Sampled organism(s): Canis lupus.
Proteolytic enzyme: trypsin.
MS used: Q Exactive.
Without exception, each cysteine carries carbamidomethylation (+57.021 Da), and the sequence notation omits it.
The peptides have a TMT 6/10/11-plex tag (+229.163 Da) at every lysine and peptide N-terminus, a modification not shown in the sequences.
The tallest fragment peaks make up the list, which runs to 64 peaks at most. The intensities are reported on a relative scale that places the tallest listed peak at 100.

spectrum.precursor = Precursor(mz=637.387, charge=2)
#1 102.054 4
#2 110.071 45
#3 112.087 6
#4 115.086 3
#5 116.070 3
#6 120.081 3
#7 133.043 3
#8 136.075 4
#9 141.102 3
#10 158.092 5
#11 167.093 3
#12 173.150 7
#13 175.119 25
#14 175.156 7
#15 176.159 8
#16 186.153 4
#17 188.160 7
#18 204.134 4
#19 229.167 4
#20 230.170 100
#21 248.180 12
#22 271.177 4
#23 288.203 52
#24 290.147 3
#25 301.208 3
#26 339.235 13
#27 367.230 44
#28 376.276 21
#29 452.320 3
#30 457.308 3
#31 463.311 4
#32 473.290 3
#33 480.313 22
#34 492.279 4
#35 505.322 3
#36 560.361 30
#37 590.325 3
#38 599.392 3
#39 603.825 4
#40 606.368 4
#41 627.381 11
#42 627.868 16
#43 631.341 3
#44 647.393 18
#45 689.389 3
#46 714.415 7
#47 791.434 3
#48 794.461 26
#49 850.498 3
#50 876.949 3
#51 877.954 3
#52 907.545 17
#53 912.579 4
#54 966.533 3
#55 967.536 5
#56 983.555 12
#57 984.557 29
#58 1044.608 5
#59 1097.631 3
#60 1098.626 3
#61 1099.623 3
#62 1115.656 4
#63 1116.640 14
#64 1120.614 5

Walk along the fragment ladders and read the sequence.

The 2+ precursor at m/z 637.387 corresponds to a neutral mass of 1272.759 Da.

The y series is read from the C-terminus and starts from water plus a proton (19.018):
y1 376.276: +357.258 = K(+229.16)
y2 463.311: +87.035 = S
y3 560.361: +97.050 = P
y4 647.393: +87.032 = S
y5 794.461: +147.068 = F
y6 907.545: +113.084 = L/I
How far from the last y ion to MH+? 366.22 = H with the terminal +229.16

b series read N-terminus first; origin at a proton (1.007):
b1 367.230: +366.223 = H with the terminal +229.16
b2 480.313: +113.083 = L/I
b3 627.381: +147.068 = F
b4 714.415: +87.034 = S
How far from the last b ion to MH+ minus water? 541.34 = a gap that this step does not resolve

Answer: the peptide is HIFSPSK, with calculated mass 1272.760 Da. Telling L from I takes more than these masses.

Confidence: 0.99
Annotated peaks: y1 (376.276) | y2 (463.311) | y3 (560.361) | y4 (647.393) | y5 (794.461) | y6 (907.545) | b1 (367.230) | b2 (480.313) | b3 (627.381) | b4 (714.415) | a1 (339.235) | a2 (452.320) | a3 (599.392) | imm H (110.071) | imm F (120.081) | cleaved tag (230.170)